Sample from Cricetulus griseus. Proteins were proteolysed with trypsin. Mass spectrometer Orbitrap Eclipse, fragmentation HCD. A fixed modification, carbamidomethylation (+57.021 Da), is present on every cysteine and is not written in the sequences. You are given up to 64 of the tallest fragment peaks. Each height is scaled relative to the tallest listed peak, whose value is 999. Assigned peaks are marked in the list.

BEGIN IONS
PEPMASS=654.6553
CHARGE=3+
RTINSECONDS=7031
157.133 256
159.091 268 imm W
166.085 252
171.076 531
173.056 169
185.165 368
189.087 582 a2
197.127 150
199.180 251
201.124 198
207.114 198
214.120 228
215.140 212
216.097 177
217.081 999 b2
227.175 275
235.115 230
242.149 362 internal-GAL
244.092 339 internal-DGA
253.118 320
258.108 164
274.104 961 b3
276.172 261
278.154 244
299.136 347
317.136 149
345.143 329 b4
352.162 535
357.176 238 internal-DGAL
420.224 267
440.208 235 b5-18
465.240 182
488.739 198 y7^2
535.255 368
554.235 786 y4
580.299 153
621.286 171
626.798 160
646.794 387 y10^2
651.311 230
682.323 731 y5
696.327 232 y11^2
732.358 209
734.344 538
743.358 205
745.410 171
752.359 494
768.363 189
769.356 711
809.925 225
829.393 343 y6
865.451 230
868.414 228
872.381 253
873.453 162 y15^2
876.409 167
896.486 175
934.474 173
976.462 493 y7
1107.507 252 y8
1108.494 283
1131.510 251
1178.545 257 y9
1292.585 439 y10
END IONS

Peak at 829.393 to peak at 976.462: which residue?
Gap 147.069: phenylalanine (F), residue mass 147.068.

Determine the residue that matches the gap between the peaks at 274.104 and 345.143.
The gap is 71.039, which matches alanine (A), residue mass 71.037.

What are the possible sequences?
#1 TDGALLVNAMFFKPHWD (confident, 99%)

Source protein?
Serpin H1 (Serpinh1, Q9Z1W7), residues 194 to 210 (other genes whose proteins hold it: 2).

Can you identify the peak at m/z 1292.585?
Identity of m/z 1292.585: y10 - the last 10 residues (NAMFFKPHWD), charge 1+.

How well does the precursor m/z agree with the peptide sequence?
The error is -3.3 ppm, given a calculated m/z of 654.6575.